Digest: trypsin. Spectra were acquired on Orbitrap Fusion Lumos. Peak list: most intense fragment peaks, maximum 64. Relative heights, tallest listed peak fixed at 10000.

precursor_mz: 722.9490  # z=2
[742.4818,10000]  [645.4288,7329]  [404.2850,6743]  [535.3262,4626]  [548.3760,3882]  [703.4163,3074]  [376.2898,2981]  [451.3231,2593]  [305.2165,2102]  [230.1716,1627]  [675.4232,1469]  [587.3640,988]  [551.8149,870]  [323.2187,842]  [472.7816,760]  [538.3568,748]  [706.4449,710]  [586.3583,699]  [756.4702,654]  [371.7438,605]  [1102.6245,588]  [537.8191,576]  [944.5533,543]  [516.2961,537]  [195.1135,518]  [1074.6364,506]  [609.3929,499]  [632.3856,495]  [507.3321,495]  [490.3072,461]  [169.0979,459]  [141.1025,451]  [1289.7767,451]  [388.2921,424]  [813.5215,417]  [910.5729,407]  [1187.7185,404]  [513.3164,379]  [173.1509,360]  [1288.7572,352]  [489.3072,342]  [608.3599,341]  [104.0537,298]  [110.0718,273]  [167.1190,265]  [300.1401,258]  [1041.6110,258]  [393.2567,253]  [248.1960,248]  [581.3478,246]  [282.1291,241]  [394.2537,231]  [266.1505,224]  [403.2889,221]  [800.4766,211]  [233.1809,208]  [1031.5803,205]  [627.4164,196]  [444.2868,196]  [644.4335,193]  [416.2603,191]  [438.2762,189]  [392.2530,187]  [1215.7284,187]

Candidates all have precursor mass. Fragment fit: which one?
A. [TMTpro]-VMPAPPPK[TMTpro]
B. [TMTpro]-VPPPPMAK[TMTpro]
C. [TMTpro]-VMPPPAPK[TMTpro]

Option A, [TMTpro]-VMPAPPPK[TMTpro].

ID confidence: almost certain
Explained peaks: 104.0537 Imm-M; 141.1025 internal PA-CO; 167.1190 internal PP-CO; 169.0979 internal PA; 195.1135 internal PP; 266.1505 internal PAP; 300.1401 internal MPA; 305.2165 intact tag; 371.7438 y4++; 376.2898 a1+; 404.2850 b1+; 451.3231 y1+; 507.3321 a2+; 535.3262 b2+; 548.3760 y2+; 627.4164 y3-H2O+; 632.3856 b3+; 645.4288 y3+; 675.4232 a4+; 703.4163 b4+; 742.4818 y4+; 800.4766 b5+; 813.5215 y5+; 910.5729 y6+; 1041.6110 y7+
Another precursor seems to contribute: [TMTpro]-RPISADSAIMNPASK[TMTpro] (3+, m/z 722.75): 538.3568 y2+; 609.3929 y3+; 706.4449 y4+; 944.5533 b6+; 1031.5803 b7+; 1102.6245 b8+